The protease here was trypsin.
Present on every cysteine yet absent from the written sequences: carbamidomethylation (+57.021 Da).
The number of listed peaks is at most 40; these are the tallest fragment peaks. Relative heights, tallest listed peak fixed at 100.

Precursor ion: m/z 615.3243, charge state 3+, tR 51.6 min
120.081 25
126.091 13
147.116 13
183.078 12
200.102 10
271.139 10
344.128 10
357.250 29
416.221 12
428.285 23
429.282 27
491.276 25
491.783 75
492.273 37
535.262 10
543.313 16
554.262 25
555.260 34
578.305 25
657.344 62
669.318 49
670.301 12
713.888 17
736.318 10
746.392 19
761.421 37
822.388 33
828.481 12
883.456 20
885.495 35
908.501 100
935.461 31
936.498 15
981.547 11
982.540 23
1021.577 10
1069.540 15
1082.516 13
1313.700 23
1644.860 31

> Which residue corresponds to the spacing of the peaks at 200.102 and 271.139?
Here the gap is 71.037, a match for alanine (A) with its residue mass of 71.037.

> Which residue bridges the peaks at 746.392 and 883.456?
The peaks are 137.064 apart, matching histidine (H) with residue mass 137.059.

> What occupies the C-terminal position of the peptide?
Residue: arginine (R).

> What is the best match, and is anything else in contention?
AQAFLPFSVHCIVQAR
Assignment confidence: almost certain, 99%

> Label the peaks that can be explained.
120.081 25 imm(F)
126.091 13 ?
147.116 13 ?
183.078 12 b2-NH3
200.102 10 b2
271.139 10 b3
344.128 10 ?
357.250 29 ?
416.221 12 ?
428.285 23 ?
429.282 27 ?
491.276 25 ?
491.783 75 ?
492.273 37 ?
535.262 10 ?
543.313 16 ?
554.262 25 ?
555.260 34 ?
578.305 25 ?
657.344 62 y11++
669.318 49 ?
670.301 12 ?
713.888 17 y12++
736.318 10 ?
746.392 19 y6
761.421 37 ?
822.388 33 ?
828.481 12 ?
883.456 20 y7
885.495 35 ?
908.501 100 ?
935.461 31 ?
936.498 15 ?
981.547 11 ?
982.540 23 y8
1021.577 10 ?
1069.540 15 y9
1082.516 13 ?
1313.700 23 y11
1644.860 31 y14
Probably mixed in: DMPPLMDPALK, 2+, precursor 614.31. Ions: b3 at 344.13; y4 at 428.29; y5 at 543.31; b5 at 554.26; y9 at 981.55